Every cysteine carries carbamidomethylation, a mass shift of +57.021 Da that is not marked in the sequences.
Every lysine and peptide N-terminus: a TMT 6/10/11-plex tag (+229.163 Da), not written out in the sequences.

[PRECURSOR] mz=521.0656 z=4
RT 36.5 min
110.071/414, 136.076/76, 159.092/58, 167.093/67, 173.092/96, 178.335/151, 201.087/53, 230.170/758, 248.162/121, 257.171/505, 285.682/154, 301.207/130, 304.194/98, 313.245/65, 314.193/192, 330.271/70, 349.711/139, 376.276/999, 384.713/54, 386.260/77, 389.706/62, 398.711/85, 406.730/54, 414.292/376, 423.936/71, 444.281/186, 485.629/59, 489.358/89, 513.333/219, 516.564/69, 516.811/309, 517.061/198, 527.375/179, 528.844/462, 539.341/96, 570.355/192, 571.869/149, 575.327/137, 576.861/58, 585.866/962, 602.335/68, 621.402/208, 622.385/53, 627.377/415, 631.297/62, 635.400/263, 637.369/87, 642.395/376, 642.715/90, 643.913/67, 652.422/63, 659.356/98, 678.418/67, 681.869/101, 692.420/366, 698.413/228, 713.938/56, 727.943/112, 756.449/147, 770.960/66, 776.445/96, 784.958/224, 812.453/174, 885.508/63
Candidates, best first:
#1 ALLDGKNVNAGGHK (99%)
Modified residues: only the fixed ones
Elemental formula: C83[13C]12H160N23[15N]3O25
Matched intensity: 71%
Bond coverage: 11 of 13
Protein match: Non-selective voltage-gated ion channel VDAC1 (VDAC1, P21796)
Precursor neutral mass: 2080.233 Da
Interpreted peaks:
mz,ion
110.071,immonium H
230.170,cleaved tag
257.171,y2^2
285.682,y3^2
301.207,b1
314.193,y4^2
349.711,y5^2
376.276,y1
406.730,y6^2
414.292,b2
513.333,y2
516.564,precursor-18^4
516.811,precursor-17^4
517.061,precursor-17^4 iso1
527.375,b3
528.844,b6^2
570.355,y3
576.861,b7-18^2
585.866,b7^2
627.377,y4
635.400,b8^2
692.420,b9^2
698.413,y5
727.943,b10^2
756.449,b11^2
776.445,b12-17^2
784.958,b12^2
812.453,y6

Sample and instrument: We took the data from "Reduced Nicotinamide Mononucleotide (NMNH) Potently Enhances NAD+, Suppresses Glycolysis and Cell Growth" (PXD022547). The analysed material came from Homo sapiens. Recorded for this sample: material: cultured cells. Enzymatic digestion was performed using trypsin. Spectra were acquired by HCD fragmentation; the instrument was Orbitrap Fusion Lumos.